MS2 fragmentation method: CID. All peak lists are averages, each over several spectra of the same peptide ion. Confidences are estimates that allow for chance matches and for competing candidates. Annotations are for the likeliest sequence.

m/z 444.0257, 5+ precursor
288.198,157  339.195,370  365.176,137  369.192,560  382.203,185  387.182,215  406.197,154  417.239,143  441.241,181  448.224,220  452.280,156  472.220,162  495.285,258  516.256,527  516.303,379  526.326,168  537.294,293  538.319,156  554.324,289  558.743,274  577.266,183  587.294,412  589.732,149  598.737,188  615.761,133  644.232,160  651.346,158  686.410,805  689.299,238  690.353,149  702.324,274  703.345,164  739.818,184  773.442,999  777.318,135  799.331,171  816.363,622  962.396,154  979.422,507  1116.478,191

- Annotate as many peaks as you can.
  {"y3": 369.192, "y4": 516.256, "y5": 587.294, "y6": 702.324, "y7": 816.363, "y8": 979.422, "y9": 1116.478, "y9^2": 558.743, "y10^2": 615.761, "y11^2": 689.299, "y12^2": 739.818, "b4": 441.241, "b5": 554.324, "y7-NH3": 799.331, "y8-NH3": 962.396, "b5-NH3": 537.294, "a5": 526.326, "int(PQL)": 339.195, "int(PQLI)": 452.280}

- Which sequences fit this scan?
  SKPQLIATFNHYNDAFGHR
Confidence in the match: 99%
Alternative assignments: none close

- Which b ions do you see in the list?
  b4 and b5.

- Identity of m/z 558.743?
  That's y9^2 at m/z 558.743, in other words the last 9 residues (HYNDAFGHR), charge 2+.

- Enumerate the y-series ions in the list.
  y3, y4, y5, y6, y7, y8, y9, y10, y11 and y12.